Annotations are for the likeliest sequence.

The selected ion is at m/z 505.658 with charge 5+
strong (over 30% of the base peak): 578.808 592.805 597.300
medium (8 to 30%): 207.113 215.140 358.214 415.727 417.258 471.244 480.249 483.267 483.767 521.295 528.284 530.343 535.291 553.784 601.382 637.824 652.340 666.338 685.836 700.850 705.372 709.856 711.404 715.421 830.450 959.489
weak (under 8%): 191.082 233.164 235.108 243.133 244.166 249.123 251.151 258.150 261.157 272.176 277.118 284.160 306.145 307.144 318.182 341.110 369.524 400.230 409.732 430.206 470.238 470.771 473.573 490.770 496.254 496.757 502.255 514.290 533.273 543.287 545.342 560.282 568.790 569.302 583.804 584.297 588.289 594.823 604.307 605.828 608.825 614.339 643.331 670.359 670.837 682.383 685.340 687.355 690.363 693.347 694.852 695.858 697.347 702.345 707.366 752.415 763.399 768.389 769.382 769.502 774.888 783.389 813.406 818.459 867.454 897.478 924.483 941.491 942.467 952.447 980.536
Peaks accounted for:
207.113  FS-CO internal
235.108  FS internal
249.123  EF-CO internal
261.157  y3
277.118  EF internal
358.214  y7++
369.524  y10+++
400.230  y4-NH3
415.727  y8++
417.258  y4
430.206  b4
471.244  y9-H2O++
473.573  b12+++
480.249  y9++
502.255  parent-NH3^5
528.284  b9++
530.343  y5
543.287  b5
553.784  y10++
583.804  b10-H2O++
584.297  b10-NH3++
588.289  y11-H2O++
592.805  b10++
597.300  y11++
601.382  y6
666.338  b11++
670.837  y12++
700.850  b12-H2O++
709.856  b12++
715.421  y7
783.389  b13++
830.450  y8
924.483  b8-NH3
942.467  y9-NH3
959.489  y9
First choice: DSRAIIRENEFSFEDNAIRGGK [0.99]
Molecular formula: C107H170N34O37
Intensity explained: 57%
Bond coverage: 13 of 21
Protein match: Chromodomain-helicase-DNA-binding protein 4 (CHD4, Q14839)
Protein positions: 811-832
Organism: Homo sapiens
Neutral mass: 2523.254 Da
Likely co-fragmented peptide: LEFM(ox)LVAHGPVC(cam)K (3+, m/z 506.26): b2 243.133, y2 307.144, y5 560.282, y6 697.347, y8 867.454, y9 980.536

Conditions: In terms of species, the sample is from Homo sapiens. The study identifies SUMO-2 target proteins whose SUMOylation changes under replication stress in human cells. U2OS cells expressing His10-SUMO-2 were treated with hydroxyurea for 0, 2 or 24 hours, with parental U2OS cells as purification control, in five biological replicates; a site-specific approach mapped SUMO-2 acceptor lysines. Sample details: strain: U2OS; treatment: untreated; time: 0 h; extract: His10-SUMO-2 conjugate purification (denaturing). Enzyme: trypsin. Ions fragmented via HCD.